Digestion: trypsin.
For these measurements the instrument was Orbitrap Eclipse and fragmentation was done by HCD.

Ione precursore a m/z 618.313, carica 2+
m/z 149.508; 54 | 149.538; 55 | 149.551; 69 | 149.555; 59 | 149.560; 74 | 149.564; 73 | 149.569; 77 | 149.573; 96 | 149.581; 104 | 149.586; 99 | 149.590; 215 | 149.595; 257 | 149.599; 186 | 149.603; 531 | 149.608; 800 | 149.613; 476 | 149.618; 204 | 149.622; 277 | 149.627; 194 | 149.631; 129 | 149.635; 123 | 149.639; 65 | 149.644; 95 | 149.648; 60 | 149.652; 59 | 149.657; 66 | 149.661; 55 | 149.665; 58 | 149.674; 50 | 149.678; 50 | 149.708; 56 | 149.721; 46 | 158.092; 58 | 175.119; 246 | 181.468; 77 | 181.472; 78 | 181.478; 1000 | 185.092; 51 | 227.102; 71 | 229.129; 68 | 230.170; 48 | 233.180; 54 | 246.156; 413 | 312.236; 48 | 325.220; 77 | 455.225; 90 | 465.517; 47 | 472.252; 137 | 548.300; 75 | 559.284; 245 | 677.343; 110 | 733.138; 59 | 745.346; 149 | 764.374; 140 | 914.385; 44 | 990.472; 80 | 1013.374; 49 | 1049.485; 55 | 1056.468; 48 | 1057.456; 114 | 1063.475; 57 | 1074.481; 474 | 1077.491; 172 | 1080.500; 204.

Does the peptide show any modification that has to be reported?
Yes, the peptide carries a TMTpro tag on the N-terminus and deamidation on Q7.

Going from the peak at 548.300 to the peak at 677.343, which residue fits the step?
The distance between the peaks is 129.043, which fits the residue mass of glutamate (E), 129.043.

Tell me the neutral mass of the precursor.
(m/z − 1.00728) × 2 = 1234.611 Da.

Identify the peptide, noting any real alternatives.
  [+304.2071]-GEGESPQ[+0.9840]AR | 98%

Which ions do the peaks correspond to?
y1-NH3 (158.092), y1 (175.119), y2-NH3 (229.129), y2 (246.156), y4-NH3 (455.225), y4 (472.252), b3 (548.300), y5 (559.284), b4 (677.343), y7 (745.346), b5 (764.374), b7 (990.472)

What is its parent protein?
Vinculin (VCL, P18206, Homo sapiens), residues 562 to 570 (shared; other genes: 1).

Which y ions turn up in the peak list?
y1, y2, y4, y5 and y7.

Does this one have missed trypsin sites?
It has none.